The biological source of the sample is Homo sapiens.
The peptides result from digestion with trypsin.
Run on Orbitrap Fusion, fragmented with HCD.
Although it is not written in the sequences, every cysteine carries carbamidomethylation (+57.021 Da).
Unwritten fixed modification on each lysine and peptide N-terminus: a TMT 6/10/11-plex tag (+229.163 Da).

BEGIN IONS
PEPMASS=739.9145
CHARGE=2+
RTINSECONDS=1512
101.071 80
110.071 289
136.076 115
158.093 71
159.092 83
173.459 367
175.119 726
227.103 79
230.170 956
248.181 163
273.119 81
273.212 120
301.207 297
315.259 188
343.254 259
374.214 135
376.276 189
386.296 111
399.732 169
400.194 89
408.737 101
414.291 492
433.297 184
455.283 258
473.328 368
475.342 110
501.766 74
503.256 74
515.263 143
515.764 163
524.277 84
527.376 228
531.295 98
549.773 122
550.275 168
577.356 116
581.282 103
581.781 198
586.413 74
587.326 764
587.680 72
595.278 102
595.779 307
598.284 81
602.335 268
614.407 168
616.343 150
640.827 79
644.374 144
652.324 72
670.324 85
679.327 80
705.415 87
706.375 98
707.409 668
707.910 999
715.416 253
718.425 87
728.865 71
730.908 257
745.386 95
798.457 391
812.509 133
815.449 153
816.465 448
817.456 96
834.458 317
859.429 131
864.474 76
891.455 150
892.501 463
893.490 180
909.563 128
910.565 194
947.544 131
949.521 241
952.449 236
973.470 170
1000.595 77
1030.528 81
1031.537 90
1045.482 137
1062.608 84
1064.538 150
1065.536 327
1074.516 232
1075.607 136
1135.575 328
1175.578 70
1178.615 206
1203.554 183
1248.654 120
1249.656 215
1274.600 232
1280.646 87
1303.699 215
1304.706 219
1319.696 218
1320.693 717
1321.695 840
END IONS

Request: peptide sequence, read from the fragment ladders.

Precursor at m/z 739.9145 and 2+, hence neutral mass 1477.814 Da.

The y ions, taken from the C-terminus, build up from water plus a proton (19.018):
y1 175.119: +156.101 = R
y ion 587.326: +412.207 = unidentified residues
y ion 952.449: +365.123 = unidentified residues
y ion 1065.536: +113.087 = L/I
y ion 1178.615: +113.079 = L/I
Delta (MH+ - last y): 300.21 = A with the terminal +229.16

b series, read from the N-terminus, beginning at a proton (1.007):
b1 301.207: +300.200 = A with the terminal +229.16
b2 414.291: +113.084 = L/I
b3 527.376: +113.085 = L/I
b4 614.407: +87.031 = S
b6 892.501: +278.094 = perhaps D + Y, or F + M, or M + M(+15.99) (order unknown)
b7 949.521: +57.020 = G
b8 1062.608: +113.087 = L/I
b10 1304.706: +242.098 = perhaps N + Q (order unknown)
Delta (MH+ - H2O - last b): 156.11 = R

Putting the steps together: ALLS[278.094]GL[242.098]R. This is not a full sequence. L = Leu or Ile.

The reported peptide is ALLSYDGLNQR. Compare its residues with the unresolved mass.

278.094: YD, 278.090 by calculation
242.098: NQ, 242.102 by calculation
Total: 1477.809 Da calculated, 1477.814 Da from the precursor.

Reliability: 0.99
Peaks accounted for: Imm-Q at 101.07, Imm-Y at 136.08, y_1-NH3 at 158.09, y_1 at 175.12, tag ion at 230.17, a_1 at 273.21, b_1 at 301.21, a_2 at 386.30, y_3-NH3 at 400.19, b_2 at 414.29, b_3 at 527.38, a_4 at 586.41, y_5 at 587.33, b_4 at 614.41, precursor-H2O 2+ at 730.91, b_6 at 892.50, b_7 at 949.52, y_8 at 952.45, b_8 at 1062.61, y_9 at 1065.54, y_10 at 1178.62, b_10 at 1304.71